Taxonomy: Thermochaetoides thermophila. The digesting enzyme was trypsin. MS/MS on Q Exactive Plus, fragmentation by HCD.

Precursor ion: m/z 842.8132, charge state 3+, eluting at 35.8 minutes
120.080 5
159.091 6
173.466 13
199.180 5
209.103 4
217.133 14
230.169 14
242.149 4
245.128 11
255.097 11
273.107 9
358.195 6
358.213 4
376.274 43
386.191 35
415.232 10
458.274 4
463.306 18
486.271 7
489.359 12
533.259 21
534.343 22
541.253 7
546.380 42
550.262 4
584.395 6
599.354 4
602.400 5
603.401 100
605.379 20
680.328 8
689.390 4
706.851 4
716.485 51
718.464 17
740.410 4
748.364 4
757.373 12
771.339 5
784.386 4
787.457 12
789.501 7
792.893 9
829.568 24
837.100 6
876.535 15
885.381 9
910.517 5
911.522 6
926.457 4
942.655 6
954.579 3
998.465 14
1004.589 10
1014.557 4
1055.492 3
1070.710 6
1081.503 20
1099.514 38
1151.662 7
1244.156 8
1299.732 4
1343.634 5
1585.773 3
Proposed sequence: AHANFTENLTPFLGALLIGGLK(tmt) (0.99)
Modified residues: a TMT 6/10/11-plex tag on K22; Formula: C115[13C]4H189N28[15N]O31; Backbone bonds with an ion: 16 of 21; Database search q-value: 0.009; Protein: Glutathione S-transferase-like protein (CTHT_0066360, G0SGH6); Position in protein: 68-89; Order not shown by the fragments: A1-H2, A3-F5, T6-E7, P11-F12
Explained peaks: 120.080 is immonium F, 209.103 is b2, 217.133 is PF-CO internal, 230.169 is tag ion, 242.149 is LGA internal, 245.128 is PF internal, 358.213 is PFL internal, 376.274 is y1, 415.232 is PFLG internal, 486.271 is PFLGA internal, 489.359 is y2, 541.253 is b5, 546.380 is y3, 550.262 is b10++, 599.354 is PFLGAL internal, 603.401 is y4, 716.485 is y5, 748.364 is b14-H2O++, 757.373 is b14++, 771.339 is b7, 784.386 is b15-NH3++, 792.893 is b15++, 829.568 is y6, 885.381 is b8, 942.655 is y7, 998.465 is b9, 1070.710 is y9, 1081.503 is b10-H2O, 1099.514 is b10, 1343.634 is b12